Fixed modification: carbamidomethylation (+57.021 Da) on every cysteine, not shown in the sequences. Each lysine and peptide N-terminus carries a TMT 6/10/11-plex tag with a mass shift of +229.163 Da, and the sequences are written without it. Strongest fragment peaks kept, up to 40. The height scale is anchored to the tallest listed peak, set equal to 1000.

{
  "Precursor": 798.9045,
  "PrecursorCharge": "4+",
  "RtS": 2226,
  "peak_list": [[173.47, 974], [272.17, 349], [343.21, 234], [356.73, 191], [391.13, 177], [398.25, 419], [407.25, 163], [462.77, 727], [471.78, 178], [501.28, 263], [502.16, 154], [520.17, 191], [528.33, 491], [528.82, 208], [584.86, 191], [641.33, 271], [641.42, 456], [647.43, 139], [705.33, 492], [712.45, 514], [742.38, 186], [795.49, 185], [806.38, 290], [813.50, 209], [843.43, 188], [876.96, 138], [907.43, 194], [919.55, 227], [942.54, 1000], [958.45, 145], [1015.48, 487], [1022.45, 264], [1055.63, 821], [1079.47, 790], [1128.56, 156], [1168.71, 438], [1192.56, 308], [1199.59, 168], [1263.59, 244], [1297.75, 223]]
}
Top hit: VAQIATELLEM(+15.99)GADEIALGDTTGM(+15.99)GTAPR, probability 99%
Calculated monoisotopic mass: 3191.5893 Da
Matched intensity: 71%
Bond coverage: 18 of 28
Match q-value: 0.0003
Source protein: hydroxymethylglutaryl-CoA lyase (CTHT_0015700, G0S221)
Neutral mass: 3191.589 Da
Peak assignments: 272.17 -> y2 | 343.21 -> y3 | 391.13 -> internal-M(+15.99)GAD | 501.28 -> y5 | 528.33 -> b3 | 641.33 -> y7-CH4SO | 641.42 -> b4 | 705.33 -> y7 | 712.45 -> b5 | 742.38 -> y8-CH4SO | 795.49 -> b6-H2O | 806.38 -> y8 | 813.50 -> b6 | 843.43 -> y9-CH4SO | 907.43 -> y9 | 942.54 -> b7 | 958.45 -> y10-CH4SO | 1015.48 -> y11-CH4SO | 1022.45 -> y10 | 1055.63 -> b8 | 1079.47 -> y11 | 1128.56 -> y12-CH4SO | 1168.71 -> b9 | 1192.56 -> y12 | 1199.59 -> y13-CH4SO | 1263.59 -> y13 | 1297.75 -> b10

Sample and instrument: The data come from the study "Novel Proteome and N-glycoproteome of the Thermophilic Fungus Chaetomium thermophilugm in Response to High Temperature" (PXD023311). The material is from Thermochaetoides thermophila. Sample conditions: strain: CGMCC 3.17990; material: mycelium; medium: CCM medium; time: 3 days growth; temperature: 30, 50 and 55 °C mixed in one TMT set; fraction: 12. Digestion: trypsin. The instrument in this experiment was Q Exactive Plus; ions were fragmented by HCD.